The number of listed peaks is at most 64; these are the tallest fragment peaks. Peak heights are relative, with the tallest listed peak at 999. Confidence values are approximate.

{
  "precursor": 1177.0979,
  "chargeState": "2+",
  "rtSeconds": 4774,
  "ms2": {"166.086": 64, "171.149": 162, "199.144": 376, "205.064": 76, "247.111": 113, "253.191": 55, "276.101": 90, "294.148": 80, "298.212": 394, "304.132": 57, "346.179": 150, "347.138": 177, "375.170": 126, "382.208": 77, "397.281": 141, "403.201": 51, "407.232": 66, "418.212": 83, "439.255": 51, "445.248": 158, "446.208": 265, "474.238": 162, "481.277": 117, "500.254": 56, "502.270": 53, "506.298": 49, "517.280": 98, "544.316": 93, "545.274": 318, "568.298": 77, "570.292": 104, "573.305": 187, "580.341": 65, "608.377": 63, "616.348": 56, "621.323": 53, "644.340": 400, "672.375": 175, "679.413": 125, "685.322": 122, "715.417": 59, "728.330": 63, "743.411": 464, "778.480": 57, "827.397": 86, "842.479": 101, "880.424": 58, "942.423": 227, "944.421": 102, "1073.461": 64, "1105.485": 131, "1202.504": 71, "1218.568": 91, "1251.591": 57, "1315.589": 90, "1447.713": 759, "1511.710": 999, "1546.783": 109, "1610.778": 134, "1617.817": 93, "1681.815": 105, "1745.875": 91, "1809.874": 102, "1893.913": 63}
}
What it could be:
1) VVVVM[Oxidation]GAAVPVLEEC[Carbamidomethyl]VDYLM[Oxidation]K (near certain)
PTMs: oxidation on M5, carbamidomethylation on C15 and oxidation on M20; Elemental formula: C104H173N23O32S3; Calculated mass: 2352.1779 Da; Cleavages seen: 15 of 20; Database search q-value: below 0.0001; Organism: Entamoeba histolytica; Order not shown by the fragments: G6-A7, P10-V11, C15-V16, M20-K21
Fragment matches: 1511.710 y12, 1447.713 y12-CH4SO, 743.411 b8, 298.212 b3, 199.144 b2, 347.138 M[Oxidation]GAA internal, 672.375 b7, 171.149 a2, 445.248 VVVM[Oxidation] internal, 346.179 VVM[Oxidation] internal, 397.281 b4, 1610.778 y13, 375.170 VM[Oxidation]GA internal, 679.413 b8-CH4SO, 685.322 y5, 247.111 VM[Oxidation] internal, 1546.783 y13-CH4SO, 1681.815 y14, 570.292 y4, 944.421 y7, 1809.874 y16, 842.479 b9, 544.316 b5, 1617.817 y14-CH4SO, 1745.875 y16-CH4SO, 1315.589 y10, 276.101 M[Oxidation]GA internal, 294.148 y2, 568.298 PVLEE internal, 205.064 M[Oxidation]G internal, 1202.504 y9, 407.232 y3, 1073.461 y8, 608.377 b7-CH4SO, 728.330 PVLEEC[Carbamidomethyl] internal, 715.417 a8, 880.424 y7-CH4SO, 1251.591 y10-CH4SO, 778.480 b9-CH4SO, 304.132 VM[Oxidation]G internal, 621.323 y5-CH4SO, 403.201 VVM[Oxidation]G internal, 439.255 PVLE internal, 506.298 y4-CH4SO

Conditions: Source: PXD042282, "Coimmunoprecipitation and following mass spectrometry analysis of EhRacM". Organism: Entamoeba histolytica HM-1:IMSS. Experimental condition: strain: HM-1:IMSS; material: trophozoites; genotype: empty vector (pEhEx-HA mock); treatment: DSP crosslinking; medium: BIS medium; extract: anti-HA co-immunoprecipitation eluate. Digestion of the proteins employed trypsin. The measurements were made on Orbitrap Fusion Lumos.